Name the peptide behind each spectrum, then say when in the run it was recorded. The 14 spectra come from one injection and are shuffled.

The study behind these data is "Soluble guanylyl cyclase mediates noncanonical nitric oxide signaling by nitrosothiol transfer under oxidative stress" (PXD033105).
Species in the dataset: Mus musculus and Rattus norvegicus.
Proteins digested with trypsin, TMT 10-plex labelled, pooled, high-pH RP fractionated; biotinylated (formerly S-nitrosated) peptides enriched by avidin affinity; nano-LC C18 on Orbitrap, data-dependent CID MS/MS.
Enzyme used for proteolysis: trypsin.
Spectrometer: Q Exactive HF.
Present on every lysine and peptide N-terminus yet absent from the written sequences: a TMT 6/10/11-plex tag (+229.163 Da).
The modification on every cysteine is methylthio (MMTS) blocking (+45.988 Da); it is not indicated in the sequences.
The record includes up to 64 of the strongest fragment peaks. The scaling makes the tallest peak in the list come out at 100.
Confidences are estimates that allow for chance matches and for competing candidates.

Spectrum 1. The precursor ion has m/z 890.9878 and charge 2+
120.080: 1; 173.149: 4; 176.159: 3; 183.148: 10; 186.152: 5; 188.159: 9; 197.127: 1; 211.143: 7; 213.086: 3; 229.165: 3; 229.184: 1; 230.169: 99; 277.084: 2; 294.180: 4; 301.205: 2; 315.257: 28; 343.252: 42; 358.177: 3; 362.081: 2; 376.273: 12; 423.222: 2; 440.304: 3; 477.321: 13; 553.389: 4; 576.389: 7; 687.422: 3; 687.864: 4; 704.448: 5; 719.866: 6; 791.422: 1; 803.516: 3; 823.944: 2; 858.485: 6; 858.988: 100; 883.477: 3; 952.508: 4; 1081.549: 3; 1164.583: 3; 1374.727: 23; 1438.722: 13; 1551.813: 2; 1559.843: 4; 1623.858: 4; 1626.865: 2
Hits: {"LPLM(ox)ECVQVTK": 0.99}
Fragment assignments: y1 +K = 376.273, y2 +T = 477.321, y3 +V = 576.389, y4 +Q = 704.448, y5 +V = 803.516, y6 +C = 952.508, y7 +E = 1081.549, y10 +PLM(ox) = 1438.722, y10^2 = 719.866, b1 +L = 343.252, b2 +P = 440.304, b3 +L = 553.389, y4-NH3 = 687.422, y8-CH4SO = 1164.583, y10-CH4SO = 1374.727, y10-CH4SO^2 = 687.864, a1 = 315.257, precursor-CH4SO^2 = 858.988, int. PLM(ox) = 358.177, intact tag = 230.169
tR = 167.5 min

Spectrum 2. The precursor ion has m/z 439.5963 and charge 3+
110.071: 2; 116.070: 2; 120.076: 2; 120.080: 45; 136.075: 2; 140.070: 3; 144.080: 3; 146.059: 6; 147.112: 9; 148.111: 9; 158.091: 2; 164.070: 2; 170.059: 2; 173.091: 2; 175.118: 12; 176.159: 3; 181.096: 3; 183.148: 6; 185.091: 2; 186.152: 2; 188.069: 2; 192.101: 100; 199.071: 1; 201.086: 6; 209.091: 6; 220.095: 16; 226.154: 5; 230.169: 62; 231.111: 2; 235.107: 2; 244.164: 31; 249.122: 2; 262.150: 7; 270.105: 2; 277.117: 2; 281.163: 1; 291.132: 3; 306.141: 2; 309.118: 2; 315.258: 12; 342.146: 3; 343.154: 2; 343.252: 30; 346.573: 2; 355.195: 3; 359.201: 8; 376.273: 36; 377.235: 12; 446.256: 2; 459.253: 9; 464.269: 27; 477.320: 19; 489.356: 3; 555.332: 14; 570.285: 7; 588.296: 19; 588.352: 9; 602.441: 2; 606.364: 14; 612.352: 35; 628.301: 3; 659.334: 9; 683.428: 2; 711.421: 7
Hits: {"LPDGVETK": 0.99}
Fragment assignments: y1 +K = 376.273, y2 +T = 477.320, y3 +E = 606.364, b1 +L = 343.252, b3 +PD = 555.332, b4 +G = 612.352, b5 +V = 711.421, y3-H2O = 588.352, a1 = 315.258, a5 = 683.428, int. PDG = 270.105, intact tag = 230.169
tR = 116.3 min

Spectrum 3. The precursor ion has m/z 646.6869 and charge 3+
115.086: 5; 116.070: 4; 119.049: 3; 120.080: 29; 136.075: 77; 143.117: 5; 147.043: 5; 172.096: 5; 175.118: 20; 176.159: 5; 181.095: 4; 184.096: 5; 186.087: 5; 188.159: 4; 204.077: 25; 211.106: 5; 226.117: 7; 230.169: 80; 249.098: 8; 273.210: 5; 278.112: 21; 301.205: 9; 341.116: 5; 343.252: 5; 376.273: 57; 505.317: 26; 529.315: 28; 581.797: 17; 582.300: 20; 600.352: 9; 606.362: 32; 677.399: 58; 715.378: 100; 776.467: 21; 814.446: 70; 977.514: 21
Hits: {"ALDADVYNAVATEK": 0.99}
Fragment assignments: y1 +K = 376.273, y2 +E = 505.317, y3 +T = 606.362, y4 +A = 677.399, y5 +V = 776.467, b1 +A = 301.205, b3 +LD = 529.315, b4 +A = 600.352, b5 +D = 715.378, b6 +V = 814.446, b7 +Y = 977.514, a1 = 273.210, int. NA = 186.087, int. YN = 278.112, Y immonium = 136.075, intact tag = 230.169
tR = 162.9 min

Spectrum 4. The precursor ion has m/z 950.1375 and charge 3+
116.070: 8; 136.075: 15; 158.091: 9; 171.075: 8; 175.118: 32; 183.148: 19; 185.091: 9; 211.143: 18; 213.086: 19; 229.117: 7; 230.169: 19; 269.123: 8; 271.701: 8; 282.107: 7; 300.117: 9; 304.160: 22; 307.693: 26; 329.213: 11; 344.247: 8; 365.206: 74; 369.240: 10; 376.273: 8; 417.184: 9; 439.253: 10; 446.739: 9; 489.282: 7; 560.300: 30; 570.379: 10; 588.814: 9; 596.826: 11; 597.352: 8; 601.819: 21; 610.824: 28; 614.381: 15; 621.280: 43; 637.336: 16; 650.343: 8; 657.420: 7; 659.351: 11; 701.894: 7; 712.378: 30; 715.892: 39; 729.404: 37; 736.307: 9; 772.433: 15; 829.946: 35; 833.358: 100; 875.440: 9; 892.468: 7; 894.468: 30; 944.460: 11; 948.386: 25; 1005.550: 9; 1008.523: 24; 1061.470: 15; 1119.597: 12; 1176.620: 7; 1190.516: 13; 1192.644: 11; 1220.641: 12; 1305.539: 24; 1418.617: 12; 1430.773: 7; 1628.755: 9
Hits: {"RLDDYLNTPLLDEIDPDSTEER": 0.99}
Fragment assignments: y1 +R = 175.118, y2 +E = 304.160, y5 +STE = 621.280, y6 +D = 736.307, y7 +P = 833.358, y7^2 = 417.184, y8 +D = 948.386, y9 +I = 1061.470, y10 +E = 1190.516, y11 +D = 1305.539, y12 +L = 1418.617, y14 +PL = 1628.755, b3 +RLD = 614.381, b3^2 = 307.693, b4 +D = 729.404, b4^2 = 365.206, b5 +Y = 892.468, b5^2 = 446.739, b6 +L = 1005.550, b7 +N = 1119.597, b7^2 = 560.300, b8 +T = 1220.641, b8^2 = 610.824, b9^2 +P = 659.351, b10 +L = 1430.773, b10^2 = 715.892, b11^2 +L = 772.433, b12^2 +D = 829.946, b13^2 +E = 894.468, b15^2 +ID = 1008.523, y1-NH3 = 158.091, b3-NH3 = 597.352, b4-NH3 = 712.378, b5-NH3 = 875.440, b8-H2O^2 = 601.819, b9-H2O^2 = 650.343, a8 = 1192.644, precursor-NH3^3 = 944.460, int. PL-CO = 183.148, int. DP-CO = 185.091, int. PL = 211.143, int. DP = 213.086, int. LD = 229.117, int. PDS-H2O = 282.107, int. PDS = 300.117, int. PLLD = 439.253, Y immonium = 136.075, intact tag = 230.169
tR = 168.8 min

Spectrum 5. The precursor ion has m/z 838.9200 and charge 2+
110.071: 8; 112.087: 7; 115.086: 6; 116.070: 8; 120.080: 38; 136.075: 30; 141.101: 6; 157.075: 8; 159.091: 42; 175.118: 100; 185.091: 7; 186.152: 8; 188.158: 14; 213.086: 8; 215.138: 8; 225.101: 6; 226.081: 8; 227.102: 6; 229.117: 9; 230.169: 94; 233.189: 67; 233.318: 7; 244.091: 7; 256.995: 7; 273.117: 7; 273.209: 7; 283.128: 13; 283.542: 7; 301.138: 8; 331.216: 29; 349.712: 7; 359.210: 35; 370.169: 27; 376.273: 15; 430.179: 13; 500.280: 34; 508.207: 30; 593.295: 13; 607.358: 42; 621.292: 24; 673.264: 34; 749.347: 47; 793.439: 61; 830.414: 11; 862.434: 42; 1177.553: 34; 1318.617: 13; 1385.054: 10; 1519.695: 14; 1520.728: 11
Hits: {"ECLQLWEIPDR": 0.99}
Fragment assignments: y1 +R = 175.118, y4 +IPD = 500.280, y10 = 1318.617, b1 +E = 359.210, b2 +C = 508.207, b3 +L = 621.292, b4 +Q = 749.347, b5 +L = 862.434, b7 +WE = 1177.553, y2-NH3 = 273.117, y3-NH3 = 370.169, a1 = 331.216, a3 = 593.295, int. PD-CO = 185.091, int. PD = 213.086, R-NH3 immonium = 112.087, W immonium = 159.091, intact tag = 230.169
tR = 170.3 min

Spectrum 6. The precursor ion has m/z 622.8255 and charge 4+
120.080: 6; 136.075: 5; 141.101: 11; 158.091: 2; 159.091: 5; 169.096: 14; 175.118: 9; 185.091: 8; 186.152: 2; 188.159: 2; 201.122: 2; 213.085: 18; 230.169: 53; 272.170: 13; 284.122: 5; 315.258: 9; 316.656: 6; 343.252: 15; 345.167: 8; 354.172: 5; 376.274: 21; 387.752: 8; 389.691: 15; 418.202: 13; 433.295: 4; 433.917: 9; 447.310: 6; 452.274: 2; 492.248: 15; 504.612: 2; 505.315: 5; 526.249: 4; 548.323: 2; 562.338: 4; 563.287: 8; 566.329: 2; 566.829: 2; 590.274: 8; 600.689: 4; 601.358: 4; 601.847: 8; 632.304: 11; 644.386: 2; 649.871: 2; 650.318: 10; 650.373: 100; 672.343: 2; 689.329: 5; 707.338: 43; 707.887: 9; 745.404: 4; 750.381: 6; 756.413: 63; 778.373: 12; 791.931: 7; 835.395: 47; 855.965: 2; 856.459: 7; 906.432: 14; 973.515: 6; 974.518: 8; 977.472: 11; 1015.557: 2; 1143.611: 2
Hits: {"LCASGAGAAPDPAVEEIREK": 0.99}
Fragment assignments: y1 +K = 376.274, y2 +E = 505.315, y4^2 +IR = 387.752, y5^2 +E = 452.274, y7^2 +VE = 566.329, y8^2 +A = 601.847, y9^2 +P = 650.373, y9^3 = 433.917, y10^2 +D = 707.887, y11^2 +P = 756.413, y11^3 = 504.612, y12^2 +A = 791.931, y14^2 +GA = 855.965, b1 +L = 343.252, b2 +C = 492.248, b3 +A = 563.287, b4 +S = 650.318, b5 +G = 707.338, b6 +A = 778.373, b7 +G = 835.395, b8 +A = 906.432, b9 +A = 977.472, y3-NH3 = 644.386, y6-NH3 = 1015.557, b4-H2O = 632.304, b5-H2O = 689.329, a1 = 315.258, a6 = 750.381, int. AP-CO = 141.101, int. AP = 169.096, int. PD-CO = 185.091, int. PD = 213.085, int. APD = 284.122, int. PAVEE = 526.249, intact tag = 230.169, y7^2 isotope = 566.829
tR = 149.1 min

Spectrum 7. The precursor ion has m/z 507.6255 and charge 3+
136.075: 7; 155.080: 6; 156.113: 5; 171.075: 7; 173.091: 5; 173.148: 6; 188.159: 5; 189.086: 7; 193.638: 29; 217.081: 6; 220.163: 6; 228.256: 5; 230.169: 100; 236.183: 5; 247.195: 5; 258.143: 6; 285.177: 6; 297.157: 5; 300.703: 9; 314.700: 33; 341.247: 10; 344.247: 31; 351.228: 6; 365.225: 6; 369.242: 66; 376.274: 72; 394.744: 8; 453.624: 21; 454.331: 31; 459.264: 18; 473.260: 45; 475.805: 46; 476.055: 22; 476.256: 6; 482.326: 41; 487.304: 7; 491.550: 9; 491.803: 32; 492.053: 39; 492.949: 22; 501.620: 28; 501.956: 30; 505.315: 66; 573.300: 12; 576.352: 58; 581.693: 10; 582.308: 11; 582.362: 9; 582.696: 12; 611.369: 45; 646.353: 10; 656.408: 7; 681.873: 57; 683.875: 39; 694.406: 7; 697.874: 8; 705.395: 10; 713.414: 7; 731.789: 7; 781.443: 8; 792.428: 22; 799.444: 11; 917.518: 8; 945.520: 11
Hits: {"RLETSEAEK": 0.99}
Fragment assignments: y1 +K = 376.274, y2 +E = 505.315, y3 +A = 576.352, y4 +E = 705.395, y5 +S = 792.428, b1^2 +R = 193.638, b3^2 +LE = 314.700, b4^2 +T = 365.225, b6 +SE = 945.520, b6^2 = 473.260, b8^2 +AE = 573.300, y2-H2O = 487.304, b2-NH3 = 482.326, b3-NH3 = 611.369, b5-NH3 = 799.444, a6 = 917.518, precursor-H2O^3 = 501.620, int. TS-H2O = 171.075, int. TS = 189.086, int. SE = 217.081, intact tag = 230.169, precursor-H2O^3 isotope = 501.956
tR = 62.4 min

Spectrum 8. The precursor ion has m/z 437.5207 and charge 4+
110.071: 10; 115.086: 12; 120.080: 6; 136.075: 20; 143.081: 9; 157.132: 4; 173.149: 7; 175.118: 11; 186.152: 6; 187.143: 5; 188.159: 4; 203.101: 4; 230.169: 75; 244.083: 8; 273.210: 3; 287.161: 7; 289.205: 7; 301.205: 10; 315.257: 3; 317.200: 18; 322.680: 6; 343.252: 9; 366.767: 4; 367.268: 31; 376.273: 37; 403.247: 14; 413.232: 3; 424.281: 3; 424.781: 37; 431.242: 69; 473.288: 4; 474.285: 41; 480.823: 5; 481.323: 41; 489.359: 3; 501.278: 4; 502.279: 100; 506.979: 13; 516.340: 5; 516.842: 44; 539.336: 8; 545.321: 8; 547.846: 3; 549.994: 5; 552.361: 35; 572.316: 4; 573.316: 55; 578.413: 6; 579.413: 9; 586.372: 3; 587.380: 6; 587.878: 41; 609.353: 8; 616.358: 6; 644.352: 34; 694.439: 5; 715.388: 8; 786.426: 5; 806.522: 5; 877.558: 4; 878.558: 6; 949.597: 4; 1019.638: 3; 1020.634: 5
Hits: {"SNAAAAALDKK": 0.99}
Fragment assignments: y1 +K = 376.273, y2^2 +K = 367.268, y3^2 +D = 424.781, y4^2 +L = 481.323, y5^2 +A = 516.842, y6^2 +A = 552.361, y7^2 +A = 587.878, b1 +S = 317.200, b2 +N = 431.242, b3 +A = 502.279, b4 +A = 573.316, b5 +A = 644.352, b6 +A = 715.388, b7 +A = 786.426, b2-H2O = 413.232, a1 = 289.205, a2 = 403.247, a3 = 474.285, a4 = 545.321, a5 = 616.358, int. AA-CO = 115.086, int. AA = 143.081, int. DK = 473.288, int. LDK = 586.372, intact tag = 230.169
tR = 96.6 min

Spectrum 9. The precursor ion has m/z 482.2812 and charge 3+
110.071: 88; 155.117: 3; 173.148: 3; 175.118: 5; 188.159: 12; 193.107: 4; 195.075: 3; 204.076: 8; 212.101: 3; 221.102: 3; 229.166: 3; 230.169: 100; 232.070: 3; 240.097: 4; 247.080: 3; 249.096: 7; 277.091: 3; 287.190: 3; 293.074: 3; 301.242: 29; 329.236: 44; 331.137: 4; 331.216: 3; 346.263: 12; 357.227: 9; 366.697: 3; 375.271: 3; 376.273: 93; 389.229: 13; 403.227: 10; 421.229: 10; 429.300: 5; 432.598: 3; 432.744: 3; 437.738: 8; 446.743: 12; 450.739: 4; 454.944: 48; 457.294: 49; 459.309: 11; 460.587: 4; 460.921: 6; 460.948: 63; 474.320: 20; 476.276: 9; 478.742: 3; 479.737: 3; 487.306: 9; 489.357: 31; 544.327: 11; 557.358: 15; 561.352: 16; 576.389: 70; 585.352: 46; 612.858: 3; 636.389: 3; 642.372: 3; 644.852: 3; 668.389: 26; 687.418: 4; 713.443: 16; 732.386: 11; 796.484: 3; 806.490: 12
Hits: {"VQQM(ox)HSLK": 0.99}
Fragment assignments: y1 +K = 376.273, y2 +L = 489.357, y3 +S = 576.389, y4 +H = 713.443, y4^2 = 357.227, b1 +V = 329.236, b2 +Q = 457.294, b3 +Q = 585.352, b4 +M(ox) = 732.386, b6^2 +HS = 478.742, y5-CH4SO = 796.484, b4-CH4SO = 668.389, a1 = 301.242, a2 = 429.300, a3 = 557.358, precursor-CH4SO^3 = 460.948, precursor-H2O^3 = 476.276, H immonium = 110.071, intact tag = 230.169
tR = 58.9 min

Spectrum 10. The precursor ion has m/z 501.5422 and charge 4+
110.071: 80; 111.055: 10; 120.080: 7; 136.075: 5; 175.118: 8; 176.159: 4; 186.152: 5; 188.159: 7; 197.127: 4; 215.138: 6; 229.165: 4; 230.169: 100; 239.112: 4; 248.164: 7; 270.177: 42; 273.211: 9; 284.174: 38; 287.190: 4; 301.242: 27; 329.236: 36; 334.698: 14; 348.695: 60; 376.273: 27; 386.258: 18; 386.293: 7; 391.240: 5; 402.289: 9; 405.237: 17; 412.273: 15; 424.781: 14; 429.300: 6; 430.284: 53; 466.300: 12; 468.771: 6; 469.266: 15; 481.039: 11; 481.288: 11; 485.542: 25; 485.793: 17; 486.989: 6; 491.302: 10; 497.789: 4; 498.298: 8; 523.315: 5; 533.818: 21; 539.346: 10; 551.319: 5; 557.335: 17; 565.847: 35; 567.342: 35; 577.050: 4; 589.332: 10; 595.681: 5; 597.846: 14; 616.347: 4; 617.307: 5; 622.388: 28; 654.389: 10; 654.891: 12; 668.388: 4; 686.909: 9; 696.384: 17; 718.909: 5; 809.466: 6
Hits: {"VTHELQAM(ox)KDK": 0.99}
Fragment assignments: y1 +K = 376.273, y2 +D = 491.302, y3^2 +K = 424.781, y4^2 +M(ox) = 498.298, y5^2 +A = 533.818, y6^2 +Q = 597.846, y7^2 +L = 654.389, y8^2 +E = 718.909, b1 +V = 329.236, b2 +T = 430.284, b3 +H = 567.342, b3^2 = 284.174, b4 +E = 696.384, b4^2 = 348.695, b5 +L = 809.466, b5^2 = 405.237, b6^2 +Q = 469.266, y4-CH4SO^2 = 466.300, y6-CH4SO^2 = 565.847, y6-NH3^2 = 589.332, y7-CH4SO^2 = 622.388, y8-CH4SO^2 = 686.909, b2-H2O = 412.273, a1 = 301.242, a2 = 402.289, a3 = 539.346, precursor-CH4SO^4 = 485.542, precursor^3 = 668.388, int. TH = 239.112, H immonium = 110.071, intact tag = 230.169, precursor-CH4SO^4 isotope = 485.793, y7^2 isotope = 654.891
tR = 76.3 min

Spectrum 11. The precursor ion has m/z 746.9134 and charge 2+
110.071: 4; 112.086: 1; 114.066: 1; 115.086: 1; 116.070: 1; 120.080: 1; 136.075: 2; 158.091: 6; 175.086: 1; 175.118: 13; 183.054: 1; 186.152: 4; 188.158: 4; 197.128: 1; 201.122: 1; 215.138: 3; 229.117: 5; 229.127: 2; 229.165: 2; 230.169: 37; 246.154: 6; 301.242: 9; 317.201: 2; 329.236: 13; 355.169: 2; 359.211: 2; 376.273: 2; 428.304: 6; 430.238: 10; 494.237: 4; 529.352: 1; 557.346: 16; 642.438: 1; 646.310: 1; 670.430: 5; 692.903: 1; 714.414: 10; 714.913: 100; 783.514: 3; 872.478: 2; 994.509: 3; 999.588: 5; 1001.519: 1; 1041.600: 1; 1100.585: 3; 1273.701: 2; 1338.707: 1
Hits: {"VVEILTDM(ox)TAR": 0.99}
Fragment assignments: y1 +R = 175.118, y2 +A = 246.154, y4 +M(ox)T = 494.237, b1 +V = 329.236, b2 +V = 428.304, b3 +E = 557.346, b4 +I = 670.430, b5 +L = 783.514, b7 +TD = 999.588, y1-NH3 = 158.091, y2-NH3 = 229.127, y4-CH4SO = 430.238, y6-CH4SO = 646.310, y8-CH4SO = 872.478, y9-CH4SO = 1001.519, y10-CH4SO = 1100.585, a1 = 301.242, a3 = 529.352, a4 = 642.438, precursor-CH4SO^2 = 714.913, R-NH3 immonium = 112.086, intact tag = 230.169
tR = 153.2 min

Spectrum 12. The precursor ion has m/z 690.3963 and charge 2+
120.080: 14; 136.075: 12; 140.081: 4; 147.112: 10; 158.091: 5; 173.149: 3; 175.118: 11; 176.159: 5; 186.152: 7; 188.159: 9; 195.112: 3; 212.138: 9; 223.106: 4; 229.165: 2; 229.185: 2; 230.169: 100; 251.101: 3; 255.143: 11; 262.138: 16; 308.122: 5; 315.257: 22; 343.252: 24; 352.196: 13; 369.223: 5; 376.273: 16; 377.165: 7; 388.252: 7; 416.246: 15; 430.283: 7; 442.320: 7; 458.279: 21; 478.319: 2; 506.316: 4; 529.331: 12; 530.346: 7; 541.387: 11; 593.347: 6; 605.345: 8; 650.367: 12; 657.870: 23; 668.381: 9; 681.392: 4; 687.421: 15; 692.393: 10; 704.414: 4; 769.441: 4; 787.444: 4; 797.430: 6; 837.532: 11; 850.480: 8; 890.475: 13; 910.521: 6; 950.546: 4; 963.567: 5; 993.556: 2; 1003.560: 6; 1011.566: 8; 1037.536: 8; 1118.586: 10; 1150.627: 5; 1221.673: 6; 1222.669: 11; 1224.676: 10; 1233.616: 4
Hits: {"LSYGFLTPPR": 0.99}
Fragment assignments: y1 +R = 175.118, y3 +PP = 369.223, y7 = 787.444, y9 +SY = 1037.536, b1 +L = 343.252, b2 +S = 430.283, b3 +Y = 593.347, b4 +G = 650.367, b5 +F = 797.430, b6 +L = 910.521, b7 +T = 1011.566, y1-NH3 = 158.091, y2-NH3 = 255.143, y3-NH3 = 352.196, y7-H2O = 769.441, b7-H2O = 993.556, a1 = 315.257, precursor-H2O^2 = 681.392, int. SYG = 308.122, F immonium = 120.080, Y immonium = 136.075, intact tag = 230.169
tR = 164.7 min

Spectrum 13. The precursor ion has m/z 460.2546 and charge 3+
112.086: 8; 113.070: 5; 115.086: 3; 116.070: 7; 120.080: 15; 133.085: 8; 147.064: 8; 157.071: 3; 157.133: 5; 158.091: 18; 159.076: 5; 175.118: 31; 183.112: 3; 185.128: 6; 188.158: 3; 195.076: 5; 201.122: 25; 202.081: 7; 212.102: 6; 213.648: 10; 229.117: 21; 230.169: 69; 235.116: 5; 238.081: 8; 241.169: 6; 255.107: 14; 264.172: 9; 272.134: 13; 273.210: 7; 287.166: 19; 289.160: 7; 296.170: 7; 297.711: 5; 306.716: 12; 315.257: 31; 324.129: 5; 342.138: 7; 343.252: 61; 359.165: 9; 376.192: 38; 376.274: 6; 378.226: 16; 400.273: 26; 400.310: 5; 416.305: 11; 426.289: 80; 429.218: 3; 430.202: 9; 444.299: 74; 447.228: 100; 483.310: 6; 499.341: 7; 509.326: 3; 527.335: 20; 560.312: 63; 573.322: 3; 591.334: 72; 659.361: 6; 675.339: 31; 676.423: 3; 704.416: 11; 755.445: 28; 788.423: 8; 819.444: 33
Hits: {"LTM(ox)LDIASNR": 0.99}
Fragment assignments: y1 +R = 175.118, y2 +N = 289.160, y3 +S = 376.192, y4 +A = 447.228, y5 +I = 560.312, y6 +D = 675.339, y7 +L = 788.423, b1 +L = 343.252, b2 +T = 444.299, b3 +M(ox) = 591.334, b4 +L = 704.416, b5 +D = 819.444, y1-NH3 = 158.091, y2-NH3 = 272.134, y3-NH3 = 359.165, y4-H2O = 429.218, y4-NH3 = 430.202, b2-H2O = 426.289, b3-CH4SO = 527.335, b3-H2O = 573.322, b5-CH4SO = 755.445, a1 = 315.257, a2 = 416.305, a4 = 676.423, int. IA-CO = 157.133, int. AS = 159.076, int. IA = 185.128, int. LD-CO = 201.122, int. SN = 202.081, int. LD = 229.117, R-NH3 immonium = 112.086, intact tag = 230.169
tR = 130.5 min

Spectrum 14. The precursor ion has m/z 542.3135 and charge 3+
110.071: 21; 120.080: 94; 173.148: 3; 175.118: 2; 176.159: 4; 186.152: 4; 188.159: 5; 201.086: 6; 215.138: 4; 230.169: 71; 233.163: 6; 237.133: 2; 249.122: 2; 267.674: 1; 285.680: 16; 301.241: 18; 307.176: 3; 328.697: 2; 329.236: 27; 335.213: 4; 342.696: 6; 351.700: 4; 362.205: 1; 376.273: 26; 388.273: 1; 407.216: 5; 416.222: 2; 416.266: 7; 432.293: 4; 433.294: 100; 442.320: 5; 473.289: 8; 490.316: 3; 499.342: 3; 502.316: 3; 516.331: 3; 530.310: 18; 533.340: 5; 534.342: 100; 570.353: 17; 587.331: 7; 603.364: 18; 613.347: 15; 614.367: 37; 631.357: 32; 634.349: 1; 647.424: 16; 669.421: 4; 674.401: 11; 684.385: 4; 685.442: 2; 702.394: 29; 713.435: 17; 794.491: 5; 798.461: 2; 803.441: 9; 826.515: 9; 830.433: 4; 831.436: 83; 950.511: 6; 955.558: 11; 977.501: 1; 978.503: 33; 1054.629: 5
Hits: {"VSGGTAEFITGK": 0.99}
Fragment assignments: y1 +K = 376.273, y2 +G = 433.294, y3 +T = 534.342, y3^2 = 267.674, y4 +I = 647.424, y5 +F = 794.491, b1 +V = 329.236, b2 +S = 416.266, b3 +G = 473.289, b4 +G = 530.310, b5 +T = 631.357, b6 +A = 702.394, b7 +E = 831.436, b8 +F = 978.503, y3-H2O = 516.331, b5-H2O = 613.347, b6-H2O = 684.385, a1 = 301.241, a2 = 388.273, a4 = 502.316, a5 = 603.364, a6 = 674.401, a7 = 803.441, a8 = 950.511, int. AE = 201.086, int. IT = 215.138, int. FIT = 362.205, F immonium = 120.080, intact tag = 230.169
Probable second peptide in the scan: VLGDVIEVHGK (3+), giving b2 = 442.320, b3 = 499.342, y3 = 570.353, b4 = 614.367, y4 = 669.421, b5 = 713.435, y5 = 798.461, b6 = 826.515, b7 = 955.558, b8 = 1054.629
tR = 137.9 min